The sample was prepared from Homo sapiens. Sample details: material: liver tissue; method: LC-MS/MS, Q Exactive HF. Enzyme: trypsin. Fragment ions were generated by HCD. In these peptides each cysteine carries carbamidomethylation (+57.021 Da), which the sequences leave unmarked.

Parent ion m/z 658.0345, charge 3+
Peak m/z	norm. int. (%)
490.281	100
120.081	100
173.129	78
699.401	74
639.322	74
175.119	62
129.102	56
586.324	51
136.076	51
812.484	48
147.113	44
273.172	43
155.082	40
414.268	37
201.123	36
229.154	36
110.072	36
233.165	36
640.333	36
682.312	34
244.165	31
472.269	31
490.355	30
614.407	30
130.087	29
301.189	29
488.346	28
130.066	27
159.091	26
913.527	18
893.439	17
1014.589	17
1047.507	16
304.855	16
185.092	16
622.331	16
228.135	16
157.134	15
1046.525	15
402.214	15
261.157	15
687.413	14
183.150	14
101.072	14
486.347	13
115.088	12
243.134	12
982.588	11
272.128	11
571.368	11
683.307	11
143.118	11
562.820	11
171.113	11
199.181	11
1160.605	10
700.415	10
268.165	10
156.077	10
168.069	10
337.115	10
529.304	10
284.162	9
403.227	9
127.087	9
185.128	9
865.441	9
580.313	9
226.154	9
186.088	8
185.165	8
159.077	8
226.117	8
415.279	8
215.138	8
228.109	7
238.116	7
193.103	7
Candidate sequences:
1. SLQDHTPLPGIIIGDIGPK picked at isotope +1 (very likely, 85%)
Calculated monoisotopic mass: 1970.0837 Da | Matched intensity: 36% | Neutral mass: 1971.082 Da (M+1 peak) | Residues whose order the peaks leave open: S1-L2, Q3-T6, P7-P9
Fragment assignments:
- Imm-Q, 101.072
- Imm-H, 110.072
- y1-H2O, 129.102
- y1-NH3, 130.087
- y1, 147.113
- a2, 173.129
- b2, 201.123
- y2-H2O, 226.154
- y2, 244.165
- int(LPG), 268.165
- y3-NH3, 284.162
- y3, 301.189
- y4, 414.268
- y5, 529.304
- b11 2+, 580.313
- y6, 586.324
- b6, 682.312
- y14-NH3 2+, 687.413
- y7, 699.401
- y8, 812.484
- y10, 982.588
- b10, 1046.525